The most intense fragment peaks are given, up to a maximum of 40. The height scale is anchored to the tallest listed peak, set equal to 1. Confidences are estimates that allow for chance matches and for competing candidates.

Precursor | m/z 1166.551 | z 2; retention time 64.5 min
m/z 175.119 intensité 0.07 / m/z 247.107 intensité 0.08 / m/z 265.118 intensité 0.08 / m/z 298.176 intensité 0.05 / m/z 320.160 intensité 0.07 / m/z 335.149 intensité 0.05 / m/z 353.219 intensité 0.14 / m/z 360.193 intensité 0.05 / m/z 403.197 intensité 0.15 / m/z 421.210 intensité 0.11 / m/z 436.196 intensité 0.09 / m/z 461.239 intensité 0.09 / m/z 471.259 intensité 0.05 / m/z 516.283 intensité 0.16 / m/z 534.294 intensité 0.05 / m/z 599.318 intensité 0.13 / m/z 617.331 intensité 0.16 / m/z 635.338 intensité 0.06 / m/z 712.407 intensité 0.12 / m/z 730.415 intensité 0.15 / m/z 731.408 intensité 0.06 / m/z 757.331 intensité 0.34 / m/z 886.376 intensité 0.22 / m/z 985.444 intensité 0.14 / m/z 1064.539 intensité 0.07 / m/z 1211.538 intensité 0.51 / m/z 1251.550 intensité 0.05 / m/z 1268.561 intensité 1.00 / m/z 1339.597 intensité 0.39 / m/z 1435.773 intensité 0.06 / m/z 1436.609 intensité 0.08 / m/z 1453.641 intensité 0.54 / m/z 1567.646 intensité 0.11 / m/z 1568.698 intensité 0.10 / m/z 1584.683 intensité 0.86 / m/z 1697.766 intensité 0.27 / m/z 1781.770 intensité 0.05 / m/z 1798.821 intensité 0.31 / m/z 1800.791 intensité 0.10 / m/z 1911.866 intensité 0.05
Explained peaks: y1 = 175.12, internal YT-H2O = 247.11, internal YT = 265.12, b3 = 320.16, y2 = 335.15, b4-H2O = 403.20, b4 = 421.21, y3 = 436.20, b5-H2O = 516.28, b5 = 534.29, b6-H2O = 617.33, b6 = 635.34, b7-H2O = 730.42, y6 = 757.33, y7 = 886.38, y8 = 985.44, b10 = 1064.54, y10 = 1211.54, y11 = 1268.56, y12 = 1339.60, y13-NH3 = 1436.61, y13 = 1453.64, y14-NH3 = 1567.65, y14 = 1584.68, y15 = 1697.77, y16-NH3 = 1781.77, y16 = 1798.82
Suggested sequence: GVYTLTIMNAGPEVEGTYTC[+57.0215]R (0.99)
Mods: carbamidomethylation on C20 | Theoretical neutral mass: 2331.0875 Da | Intensity explained: 86% | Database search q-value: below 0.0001 | Taxon: Drosophila melanogaster | Measured neutral mass: 2331.087 Da | Order not shown by the fragments: G1-Y3, P12-E13, G16-Y18

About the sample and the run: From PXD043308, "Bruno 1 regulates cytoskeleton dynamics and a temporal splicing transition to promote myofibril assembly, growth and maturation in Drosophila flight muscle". The analysed material came from Drosophila melanogaster. The sample: material: flight muscle. The proteins were cleaved with trypsin. Recorded with HCD fragmentation (instrument: Q Exactive HF).